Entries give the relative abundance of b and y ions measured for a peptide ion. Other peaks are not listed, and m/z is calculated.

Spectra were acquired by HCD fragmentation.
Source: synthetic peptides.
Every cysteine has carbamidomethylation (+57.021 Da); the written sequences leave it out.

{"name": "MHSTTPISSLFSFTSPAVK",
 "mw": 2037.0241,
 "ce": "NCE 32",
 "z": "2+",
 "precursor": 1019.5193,
 "peaks": [[147.113, 45, "y1+"], [246.181, 52, "y2+"], [269.107, 999, "b2+"], [356.139, 232, "b3+"], [414.271, 269, "y4+"], [501.303, 83, "y5+"], [558.234, 108, "b5+"], [602.351, 94, "y6+"], [749.419, 87, "y7+"], [836.451, 104, "y8+"], [953.999, 40, "y18++"], [983.520, 75, "y9+"], [1183.636, 36, "y11+"], [1270.668, 96, "y12+"], [1480.805, 403, "y14+"], [1581.852, 56, "y15+"], [1624.768, 34, "b15+"], [1682.900, 38, "y16+"], [1769.932, 82, "y17+"]]}

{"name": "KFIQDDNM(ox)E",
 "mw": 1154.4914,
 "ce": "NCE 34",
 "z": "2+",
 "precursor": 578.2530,
 "peaks": [[148.060, 999, "y1+"], [276.171, 453, "b2+"], [295.096, 502, "y2+"], [389.255, 679, "b3+"], [409.139, 92, "y3+"], [504.726, 150, "b8++"], [517.313, 171, "b4+"], [632.340, 190, "b5+"], [747.367, 299, "b6+"], [767.251, 36, "y6+"], [861.410, 638, "b7+"], [1008.445, 152, "b8+"]]}

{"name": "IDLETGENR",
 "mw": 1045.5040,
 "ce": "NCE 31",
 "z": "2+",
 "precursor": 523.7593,
 "peaks": [[175.119, 48, "y1+"], [229.118, 501, "b2+"], [288.640, 9, "y5++"], [289.162, 162, "y2+"], [342.202, 105, "b3+"], [409.704, 19, "y7++"], [418.204, 33, "y3+"], [471.245, 28, "b4+"], [475.226, 299, "y4+"], [576.274, 999, "y5+"], [705.316, 641, "y6+"], [818.400, 705, "y7+"], [933.427, 680, "y8+"]]}

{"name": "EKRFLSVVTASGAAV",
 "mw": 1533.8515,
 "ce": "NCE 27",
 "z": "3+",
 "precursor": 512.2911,
 "peaks": [[118.086, 727, "y1+"], [189.123, 520, "y2+"], [260.160, 14, "y3+"], [414.246, 19, "b3+"], [430.753, 19, "b7++"], [480.287, 42, "b8++"], [530.811, 96, "b9++"], [566.330, 155, "b10++"], [609.846, 132, "b11++"], [638.356, 675, "b12++"], [639.364, 91, "y13++"], [673.875, 999, "b13++"], [709.394, 575, "b14++"], [860.499, 41, "b7+"], [959.567, 87, "b8+"], [1060.615, 22, "b9+"], [1131.652, 19, "b10+"]]}

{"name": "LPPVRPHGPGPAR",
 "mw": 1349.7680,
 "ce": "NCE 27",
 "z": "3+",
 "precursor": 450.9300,
 "peaks": [[175.119, 13, "y1+"], [211.144, 52, "b2+"], [249.145, 3, "y5++"], [277.656, 2, "y6++"], [400.230, 3, "y4+"], [472.762, 2, "y9++"], [497.283, 9, "y5+"], [522.297, 24, "y10++"], [554.305, 8, "y6+"], [570.823, 999, "y11++"], [619.349, 112, "y12++"], [788.416, 11, "y8+"]]}

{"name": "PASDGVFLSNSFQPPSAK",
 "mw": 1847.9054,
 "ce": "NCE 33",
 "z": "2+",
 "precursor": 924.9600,
 "peaks": [[147.113, 17, "y1+"], [169.097, 92, "b2+"], [218.150, 15, "y2+"], [256.129, 94, "b3+"], [305.182, 45, "y3+"], [371.156, 119, "b4+"], [402.235, 99, "y4+"], [428.178, 83, "b5+"], [499.287, 999, "y5+"], [527.246, 102, "b6+"], [627.346, 33, "y6+"], [674.314, 73, "b7+"], [774.414, 12, "y7+"], [787.398, 14, "b8+"], [861.446, 74, "y8+"], [975.489, 38, "y9+"], [1062.521, 146, "y10+"], [1175.605, 91, "y11+"], [1322.674, 135, "y12+"]]}

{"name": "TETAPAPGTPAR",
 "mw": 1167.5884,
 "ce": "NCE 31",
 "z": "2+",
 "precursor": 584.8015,
 "peaks": [[175.119, 25, "y1+"], [231.098, 327, "b2+"], [299.669, 156, "y6++"], [332.145, 207, "b3+"], [335.188, 15, "y7++"], [343.209, 39, "y3+"], [383.714, 208, "y8++"], [403.182, 65, "b4+"], [419.233, 57, "y9++"], [469.756, 8, "y10++"], [500.235, 12, "b5+"], [501.278, 16, "y5+"], [571.272, 17, "b6+"], [598.331, 338, "y6+"], [669.368, 65, "y7+"], [766.421, 999, "y8+"], [837.458, 95, "y9+"], [938.505, 158, "y10+"]]}